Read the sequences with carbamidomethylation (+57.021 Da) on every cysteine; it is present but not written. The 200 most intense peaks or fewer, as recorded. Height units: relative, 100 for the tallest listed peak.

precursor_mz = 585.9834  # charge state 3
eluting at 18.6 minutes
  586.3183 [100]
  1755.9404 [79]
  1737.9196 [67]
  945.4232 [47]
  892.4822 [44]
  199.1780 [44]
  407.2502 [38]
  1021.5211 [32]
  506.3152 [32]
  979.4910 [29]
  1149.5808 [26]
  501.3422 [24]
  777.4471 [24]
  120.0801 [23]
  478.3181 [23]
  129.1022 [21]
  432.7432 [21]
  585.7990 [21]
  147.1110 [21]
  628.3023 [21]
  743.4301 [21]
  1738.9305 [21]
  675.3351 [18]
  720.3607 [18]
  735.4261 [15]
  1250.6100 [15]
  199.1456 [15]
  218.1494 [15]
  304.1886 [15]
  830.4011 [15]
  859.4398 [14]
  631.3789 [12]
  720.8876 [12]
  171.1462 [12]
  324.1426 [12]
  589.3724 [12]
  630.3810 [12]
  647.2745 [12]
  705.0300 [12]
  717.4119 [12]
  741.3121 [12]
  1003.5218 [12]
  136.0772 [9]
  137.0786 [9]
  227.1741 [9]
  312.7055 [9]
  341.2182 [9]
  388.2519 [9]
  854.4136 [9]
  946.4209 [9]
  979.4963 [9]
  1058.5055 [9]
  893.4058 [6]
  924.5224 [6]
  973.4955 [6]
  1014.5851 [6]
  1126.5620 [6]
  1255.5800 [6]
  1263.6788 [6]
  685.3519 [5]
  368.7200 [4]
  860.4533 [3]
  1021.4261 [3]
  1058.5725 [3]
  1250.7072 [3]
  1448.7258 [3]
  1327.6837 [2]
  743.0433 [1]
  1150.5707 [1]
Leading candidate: RIHVTQEDFELAVAK (prob. 99%)
Mods: none
Molecular formula: C78H126N22O24
Precursor error: -1.8 ppm
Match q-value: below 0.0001
Neutral mass: 1754.928 Da
Residues whose order the peaks leave open: R1-H3
Peak assignments: imm(F) (120.0801), y1-H2O (129.1022), y1 (147.1110), y2 (218.1494), b5++ (304.1886), y4 (388.2519), b3 (407.2502), b7++ (432.7432), y5 (501.3422), b4 (506.3152), b10++ (628.3023), y6 (630.3810), b6-H2O (717.4119), b12++ (720.3607), b6 (735.4261), y7 (777.4471), y8 (892.4822), b8 (979.4963), y9-H2O (1003.5218), y9 (1021.5211), b9 (1126.5620), y10 (1149.5808), y11 (1250.6100), b10 (1255.5800), precursor (1755.9404)

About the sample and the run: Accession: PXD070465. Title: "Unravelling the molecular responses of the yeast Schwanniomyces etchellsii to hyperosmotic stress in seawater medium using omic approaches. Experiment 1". Sample conditions: organism: Schwanniomyces etchellsii; strain: CECT 11406; material: yeast cells. The proteins were cleaved with trypsin. Acquisition instrument: TripleTOF 6600+.